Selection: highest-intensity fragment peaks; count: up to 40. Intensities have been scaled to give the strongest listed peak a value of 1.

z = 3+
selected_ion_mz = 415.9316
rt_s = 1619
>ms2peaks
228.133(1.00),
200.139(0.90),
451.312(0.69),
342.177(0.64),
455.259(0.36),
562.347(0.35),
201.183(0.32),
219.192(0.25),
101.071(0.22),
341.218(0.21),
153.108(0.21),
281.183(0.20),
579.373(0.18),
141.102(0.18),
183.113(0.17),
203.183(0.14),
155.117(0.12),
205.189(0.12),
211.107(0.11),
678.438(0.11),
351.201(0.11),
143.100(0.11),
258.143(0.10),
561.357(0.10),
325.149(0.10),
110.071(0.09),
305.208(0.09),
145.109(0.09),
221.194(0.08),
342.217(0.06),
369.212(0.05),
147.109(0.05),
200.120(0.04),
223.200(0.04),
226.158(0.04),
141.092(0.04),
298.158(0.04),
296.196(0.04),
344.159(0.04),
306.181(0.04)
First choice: NINLIVQK[+304.2054]
Confidence in the match: 0.99
Mods: an iTRAQ 8-plex tag on K8
Molecular formula: C49[13C]7H100N15[15N]O15
Calculated monoisotopic mass: 1244.7759 Da
Error: -2.4 ppm
Bond coverage: 6 of 7
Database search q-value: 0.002
Measured neutral mass: 1244.773 Da
Order taken from the database: N1-I2
Peak assignments:
ion	m/z
imm. Q	101.071
a2+	200.139
b2-NH3+	211.107
y1++	226.158
b2+	228.133
b3-NH3+	325.149
int(INL)	341.218
b3+	342.177
y1+	451.312
b4+	455.259
y2-NH3+	562.347
y2+	579.373
y3+	678.438

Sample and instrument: The protein sample was treated with trypsin for digestion. The peptides were measured on Q Exactive.